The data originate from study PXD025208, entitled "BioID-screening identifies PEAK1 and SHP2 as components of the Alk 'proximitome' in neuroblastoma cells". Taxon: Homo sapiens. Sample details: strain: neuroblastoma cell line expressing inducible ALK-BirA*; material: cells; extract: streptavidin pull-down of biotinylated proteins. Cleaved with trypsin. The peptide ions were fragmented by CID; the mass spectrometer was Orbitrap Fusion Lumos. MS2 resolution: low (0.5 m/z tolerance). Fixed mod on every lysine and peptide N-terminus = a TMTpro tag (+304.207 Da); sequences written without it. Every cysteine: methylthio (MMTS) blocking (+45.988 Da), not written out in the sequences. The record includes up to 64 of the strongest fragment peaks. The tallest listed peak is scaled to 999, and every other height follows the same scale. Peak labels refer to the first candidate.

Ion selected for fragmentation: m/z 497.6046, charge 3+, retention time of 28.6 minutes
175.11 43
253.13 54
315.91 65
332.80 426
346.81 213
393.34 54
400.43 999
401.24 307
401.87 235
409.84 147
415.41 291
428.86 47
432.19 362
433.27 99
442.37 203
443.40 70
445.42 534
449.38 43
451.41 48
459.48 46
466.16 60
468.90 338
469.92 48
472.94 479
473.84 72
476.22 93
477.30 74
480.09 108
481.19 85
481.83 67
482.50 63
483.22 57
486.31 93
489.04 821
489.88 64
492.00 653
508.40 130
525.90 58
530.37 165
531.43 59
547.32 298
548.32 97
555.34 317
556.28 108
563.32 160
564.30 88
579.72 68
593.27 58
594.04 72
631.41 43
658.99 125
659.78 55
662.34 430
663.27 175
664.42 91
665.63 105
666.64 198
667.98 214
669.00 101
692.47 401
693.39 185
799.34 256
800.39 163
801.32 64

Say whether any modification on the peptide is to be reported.
No, none.

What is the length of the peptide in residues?
It contains 10 residues.

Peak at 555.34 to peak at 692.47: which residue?
gap=137.13; residue=histidine (H); residue mass=137.06

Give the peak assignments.
175.11 -> y1 +R, 476.22 -> y4 +GIM, 547.32 -> y5 +A, 662.34 -> y6 +D, 799.34 -> y7 +H, 400.43 -> y7++, 468.90 -> y8++ +H, 442.37 -> b1 +H, 555.34 -> b2 +L, 692.47 -> b3 +H, 346.81 -> b3++, 415.41 -> b4++ +H, 472.94 -> b5++ +D, 508.40 -> b6++ +A, 593.27 -> b8++ +GI, 658.99 -> b9++ +M, 492.00 -> parent-H2O+++, 443.40 -> b1 iso1, 548.32 -> y5 iso1, 556.28 -> b2 iso1, 663.27 -> y6 iso1, 693.39 -> b3 iso1, 800.39 -> y7 iso1

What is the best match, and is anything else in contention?
#1 HLHHDAGIMR, probability 99%